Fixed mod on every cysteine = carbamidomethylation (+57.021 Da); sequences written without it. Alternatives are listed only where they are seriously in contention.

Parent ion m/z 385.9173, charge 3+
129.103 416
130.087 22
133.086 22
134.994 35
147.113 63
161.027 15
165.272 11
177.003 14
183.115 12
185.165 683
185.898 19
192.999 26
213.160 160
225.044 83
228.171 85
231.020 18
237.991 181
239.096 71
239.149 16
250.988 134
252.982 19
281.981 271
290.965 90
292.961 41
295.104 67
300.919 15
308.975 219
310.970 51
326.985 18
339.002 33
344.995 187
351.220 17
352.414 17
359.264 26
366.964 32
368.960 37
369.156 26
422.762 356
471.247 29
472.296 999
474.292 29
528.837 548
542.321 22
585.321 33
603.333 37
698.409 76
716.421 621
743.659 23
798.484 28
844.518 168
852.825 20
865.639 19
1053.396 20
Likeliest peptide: VIVKLEDLVK - almost certain, 99%
Modified residues: none
Elemental formula: C54H98N12O15
Explained intensity: 69%
Bonds covered: 8 of 9
Protein match: AT-rich interactive domain-containing protein 5B (ARID5B, Q14865)
Residues: 102-111
Organism: Homo sapiens
Measured neutral mass: 1154.730 Da
Residues whose order the peaks leave open: L8-V9
Fragment annotation:
y1: 147.113
y3: 359.264
y4: 474.292
y5: 603.333
y6: 716.421
y7: 844.518
y7++: 422.762
y8++: 472.296
y9++: 528.837
b2: 213.160
y1-H2O: 129.103
y1-NH3: 130.087
y2-H2O: 228.171
y5-H2O: 585.321
y6-H2O: 698.409
a2: 185.165
internal-LEDL: 471.247

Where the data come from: The sample is from Homo sapiens. Cleaved with trypsin. Ion dissociation was performed by HCD.